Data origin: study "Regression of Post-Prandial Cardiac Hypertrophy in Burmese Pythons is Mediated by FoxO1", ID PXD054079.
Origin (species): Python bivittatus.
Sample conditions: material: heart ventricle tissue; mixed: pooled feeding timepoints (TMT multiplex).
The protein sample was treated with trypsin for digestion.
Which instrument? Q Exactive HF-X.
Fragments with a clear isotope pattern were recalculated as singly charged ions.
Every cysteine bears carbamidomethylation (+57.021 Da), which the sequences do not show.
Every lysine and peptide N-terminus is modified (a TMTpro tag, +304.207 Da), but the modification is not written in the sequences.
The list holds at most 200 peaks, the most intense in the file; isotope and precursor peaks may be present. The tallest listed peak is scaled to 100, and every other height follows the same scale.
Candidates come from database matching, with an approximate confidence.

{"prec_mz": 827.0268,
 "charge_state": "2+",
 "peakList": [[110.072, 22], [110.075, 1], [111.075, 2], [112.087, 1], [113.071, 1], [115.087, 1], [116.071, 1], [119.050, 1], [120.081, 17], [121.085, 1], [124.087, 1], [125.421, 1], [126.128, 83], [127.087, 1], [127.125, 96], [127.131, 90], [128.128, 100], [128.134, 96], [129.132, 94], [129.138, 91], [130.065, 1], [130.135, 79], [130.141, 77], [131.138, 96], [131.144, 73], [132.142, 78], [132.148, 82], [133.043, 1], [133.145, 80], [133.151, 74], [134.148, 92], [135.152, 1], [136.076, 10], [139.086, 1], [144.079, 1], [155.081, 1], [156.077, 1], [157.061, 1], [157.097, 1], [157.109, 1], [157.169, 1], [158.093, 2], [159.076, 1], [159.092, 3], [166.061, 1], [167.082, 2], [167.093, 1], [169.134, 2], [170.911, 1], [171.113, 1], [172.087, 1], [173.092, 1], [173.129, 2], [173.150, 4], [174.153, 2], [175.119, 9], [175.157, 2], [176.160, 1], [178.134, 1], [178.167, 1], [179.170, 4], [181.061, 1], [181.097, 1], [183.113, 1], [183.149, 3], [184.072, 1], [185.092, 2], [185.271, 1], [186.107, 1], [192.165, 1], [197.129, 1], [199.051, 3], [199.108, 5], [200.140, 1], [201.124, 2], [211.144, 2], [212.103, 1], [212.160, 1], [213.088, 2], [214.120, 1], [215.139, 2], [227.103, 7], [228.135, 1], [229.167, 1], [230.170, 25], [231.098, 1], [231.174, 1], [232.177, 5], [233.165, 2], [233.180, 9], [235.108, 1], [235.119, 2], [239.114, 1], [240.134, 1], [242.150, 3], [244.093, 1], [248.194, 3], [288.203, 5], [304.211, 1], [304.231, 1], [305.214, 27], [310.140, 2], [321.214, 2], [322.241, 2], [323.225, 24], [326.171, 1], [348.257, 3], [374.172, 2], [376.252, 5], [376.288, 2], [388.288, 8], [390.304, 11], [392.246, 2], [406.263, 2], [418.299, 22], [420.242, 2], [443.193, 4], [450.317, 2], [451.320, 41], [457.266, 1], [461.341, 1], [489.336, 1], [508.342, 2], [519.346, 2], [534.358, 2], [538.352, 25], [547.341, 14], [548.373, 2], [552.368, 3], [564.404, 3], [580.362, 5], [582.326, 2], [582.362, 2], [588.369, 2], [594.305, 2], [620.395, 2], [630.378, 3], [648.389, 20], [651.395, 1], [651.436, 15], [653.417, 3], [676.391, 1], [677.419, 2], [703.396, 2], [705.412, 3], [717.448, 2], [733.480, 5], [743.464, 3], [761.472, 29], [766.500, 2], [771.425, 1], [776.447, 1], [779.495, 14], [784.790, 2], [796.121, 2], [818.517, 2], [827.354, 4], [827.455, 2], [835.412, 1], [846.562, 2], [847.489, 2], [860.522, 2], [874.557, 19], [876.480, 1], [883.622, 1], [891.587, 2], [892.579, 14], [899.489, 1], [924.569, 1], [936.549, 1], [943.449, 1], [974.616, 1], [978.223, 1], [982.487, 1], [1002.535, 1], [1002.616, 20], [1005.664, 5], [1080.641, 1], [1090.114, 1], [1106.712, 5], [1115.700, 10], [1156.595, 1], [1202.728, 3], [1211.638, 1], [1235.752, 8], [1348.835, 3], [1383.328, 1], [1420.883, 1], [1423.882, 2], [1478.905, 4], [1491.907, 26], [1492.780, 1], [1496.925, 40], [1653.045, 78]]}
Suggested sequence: IETIIQISK 99%
Modifications: only the fixed ones; Elemental formula: C63[13C]14H135N13[15N]4O21; Mass error: +1.3 ppm; Share of listed intensity explained: 81%; Cleavages seen: 8 of 8; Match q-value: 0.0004; Source protein: Integrin alpha-1-like (LOC103053820, A0A9F2WJ54); Position in protein: 207-215; Measured neutral mass: 1652.039 Da; Order not fixed by the main ion series: none
Annotated peaks:
ion	m/z
y1 +K	451.320
y2 +S	538.352
y3 +I	651.436
y4 +Q	779.495
y5 +I	892.579
y6 +I	1005.664
y7 +T	1106.712
y8 +E	1235.752
b1 +I	418.299
b2 +E	547.341
b3 +T	648.389
b4 +I	761.472
b5 +I	874.557
b6 +Q	1002.616
b7 +I	1115.700
b8 +S	1202.728
b3-H2O	630.378
b4-H2O	743.464
a1	390.304
a2	519.346
a3	620.395
a4	733.480
a5	846.562
a6	974.616
prec-NH3++	818.517
prec	1653.045
internal ETII	457.266
whole tag	305.214
reporter ion	126.128
reporter ion	127.125
reporter ion	127.131
reporter ion	128.128
reporter ion	128.134
reporter ion	129.132
reporter ion	129.138
reporter ion	130.135
reporter ion	130.141
reporter ion	131.138
reporter ion	131.144
reporter ion	132.142
reporter ion	132.148
reporter ion	133.145
reporter ion	133.151
reporter ion	134.148
reporter ion	135.152